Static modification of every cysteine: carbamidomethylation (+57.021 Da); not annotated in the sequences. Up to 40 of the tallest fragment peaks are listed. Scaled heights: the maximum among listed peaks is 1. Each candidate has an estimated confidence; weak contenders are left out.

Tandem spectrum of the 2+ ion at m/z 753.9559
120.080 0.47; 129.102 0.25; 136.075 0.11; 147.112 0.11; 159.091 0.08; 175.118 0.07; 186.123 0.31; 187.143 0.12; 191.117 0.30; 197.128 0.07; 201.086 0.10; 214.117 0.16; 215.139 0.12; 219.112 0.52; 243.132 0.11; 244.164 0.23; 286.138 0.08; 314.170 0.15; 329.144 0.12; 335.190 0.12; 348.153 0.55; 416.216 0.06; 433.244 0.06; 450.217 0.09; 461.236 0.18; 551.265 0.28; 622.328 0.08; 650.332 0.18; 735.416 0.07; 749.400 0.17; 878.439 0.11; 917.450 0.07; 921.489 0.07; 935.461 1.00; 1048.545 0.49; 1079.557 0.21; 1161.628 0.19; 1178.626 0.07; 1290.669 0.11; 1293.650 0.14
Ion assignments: [(147.112, "y1 +K"), (244.164, "y2 +P"), (129.102, "y1-H2O"), (622.328, "b6-H2O"), (120.080, "Imm-F")]
Peptide call: (pyro)-QFGKPVQVGIIIPK
Confidence: 60%
Precursor neutral mass: 1505.897 Da
Apparently also in the isolation window: NVDVGTWIAGVGYR, charge 2, m/z 753.89; its peaks: y1 175.118, b2 214.117, b3 329.144, y7 735.416, y8 921.489, y10 1079.557, y11 1178.626, y12 1293.650

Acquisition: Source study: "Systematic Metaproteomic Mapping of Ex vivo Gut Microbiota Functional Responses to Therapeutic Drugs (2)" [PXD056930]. Experimental condition: organism: human gut metagenome; material: feces (ex vivo cultured gut microbiota). Digestion protease: trypsin. Recorded with HCD fragmentation (instrument: Orbitrap Exploris 480).